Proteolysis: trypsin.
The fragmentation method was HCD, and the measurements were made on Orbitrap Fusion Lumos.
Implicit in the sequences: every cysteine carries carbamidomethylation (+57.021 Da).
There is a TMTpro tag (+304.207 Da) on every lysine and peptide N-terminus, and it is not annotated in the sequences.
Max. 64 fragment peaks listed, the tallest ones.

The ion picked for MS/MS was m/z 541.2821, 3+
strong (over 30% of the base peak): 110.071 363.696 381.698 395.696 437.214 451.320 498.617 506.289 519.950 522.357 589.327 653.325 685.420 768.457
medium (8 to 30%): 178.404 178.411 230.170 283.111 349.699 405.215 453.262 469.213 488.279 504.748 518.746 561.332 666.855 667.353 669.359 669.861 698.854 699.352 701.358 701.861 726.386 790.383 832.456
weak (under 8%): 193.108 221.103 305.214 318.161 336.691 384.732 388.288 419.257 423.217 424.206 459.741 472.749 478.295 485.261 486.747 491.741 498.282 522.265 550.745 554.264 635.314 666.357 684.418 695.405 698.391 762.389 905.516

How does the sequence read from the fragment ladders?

With m/z 541.2821 and charge 3+, the precursor has a neutral mass of 1620.824 Da.

y-ion series, C-terminus onward, starting at 19.018 (water plus a proton):
y1 451.320: +432.302 = K(+304.21)
y2 522.357: +71.037 = A
y3 685.420: +163.063 = Y
y4 832.456: +147.036 = M(+15.99)
Step from the final y ion to the whole peptide (MH+): 789.38 = an unread stretch

Here is the b series, read from the N-terminus and starting from a proton (1.007):
b(n) 419.257: +418.250 = a mass that would fit N, or G + G, after taking off the terminal +304.21
b(n) 506.289: +87.032 = S
b(n) 653.325: +147.036 = M(+15.99)
b(n) 790.383: +137.058 = H

Combined: (418.250 Da)SM[+15.9949]HM[+15.9949]YAK. These steps give only the mass of each gap.

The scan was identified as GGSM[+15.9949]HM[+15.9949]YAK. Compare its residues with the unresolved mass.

418.250 Da is [+304.2071]-GG, whose residues add up to 418.250.
Calculated mass 1620.825 Da; observed 1620.824 Da.

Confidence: 0.99
Peaks accounted for: [(685.420, "y(3)"), (522.357, "y(2)"), (110.071, "imm(H)"), (653.325, "b(4)"), (395.696, "b(5) 2+"), (589.327, "b(4)-CH4SO"), (451.320, "y(1)"), (768.457, "y(4)-CH4SO"), (519.950, "precursor-CH4SO 3+"), (506.289, "b(3)"), (469.213, "b(6) 2+"), (832.456, "y(4)"), (726.386, "b(5)-CH4SO"), (453.262, "y(5)-CH4SO 2+"), (488.279, "b(3)-H2O"), (790.383, "b(5)"), (485.261, "y(5) 2+"), (478.295, "a(3)"), (305.214, "whole tag"), (550.745, "b(7) 2+"), (635.314, "b(4)-H2O"), (905.516, "y(5)-CH4SO"), (419.257, "b(2)"), (762.389, "a(5)")]